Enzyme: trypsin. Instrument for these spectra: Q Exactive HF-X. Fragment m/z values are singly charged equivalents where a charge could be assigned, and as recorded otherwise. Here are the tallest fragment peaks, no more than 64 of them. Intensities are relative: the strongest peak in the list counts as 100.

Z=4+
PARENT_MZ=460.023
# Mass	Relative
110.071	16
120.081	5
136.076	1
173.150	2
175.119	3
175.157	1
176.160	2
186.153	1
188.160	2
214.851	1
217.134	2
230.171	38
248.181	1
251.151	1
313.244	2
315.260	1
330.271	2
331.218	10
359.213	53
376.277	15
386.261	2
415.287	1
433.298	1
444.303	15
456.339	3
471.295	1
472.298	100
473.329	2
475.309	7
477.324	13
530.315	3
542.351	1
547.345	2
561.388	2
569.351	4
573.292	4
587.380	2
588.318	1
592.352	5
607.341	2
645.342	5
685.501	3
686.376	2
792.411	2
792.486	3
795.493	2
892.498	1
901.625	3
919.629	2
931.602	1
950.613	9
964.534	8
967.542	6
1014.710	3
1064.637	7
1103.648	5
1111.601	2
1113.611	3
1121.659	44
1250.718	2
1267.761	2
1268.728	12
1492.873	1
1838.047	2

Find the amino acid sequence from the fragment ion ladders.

The precursor, m/z 460.023 with charge state 4+, has neutral mass 1836.063 Da.

The y series is read from the C-terminus and starts from water plus a proton (19.018):
y1 376.277: +357.259 = K(+229.16)
y2 477.324: +101.047 = T
y3 592.352: +115.028 = D
y5 1064.637: +472.285 = a gap that could be D + K(+229.16)
y6 1121.659: +57.022 = G
y7 1268.728: +147.069 = F
Last y ion to whole peptide (MH+): 568.34 = unidentified residues

b series read N-terminus first; origin at a proton (1.007):
b1 359.213: +358.206 = E with the terminal +229.16
b2 472.298: +113.085 = L/I
b3 569.351: +97.053 = P

What the steps support is (+229.16)-ELPFG(472.285 Da)DTK(+229.16); they leave the rest open. Leu and Ile weigh the same, so both are written L.

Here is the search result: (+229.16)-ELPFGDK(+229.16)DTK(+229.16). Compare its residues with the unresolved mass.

The gap of 472.285 is DK(+229.16), calculated 472.285.
Its calculated mass is 1836.060 Da, and the precursor gives 1836.063.

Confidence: near certain, 99%
Peak annotations:
m/z 120.081: F immonium
m/z 230.171: whole tag
m/z 331.218: a1
m/z 359.213: b1
m/z 376.277: y1
m/z 444.303: a2
m/z 472.298: b2
m/z 475.309: y4(2+)
m/z 477.324: y2
m/z 530.315: internal GDK(+229.16)
m/z 569.351: b3
m/z 588.318: internal DK(+229.16)D
m/z 592.352: y3
m/z 645.342: internal GDK(+229.16)D
m/z 931.602: y4-H2O
m/z 1064.637: y5
m/z 1103.648: y6-H2O
m/z 1121.659: y6
m/z 1250.718: y7-H2O
m/z 1268.728: y7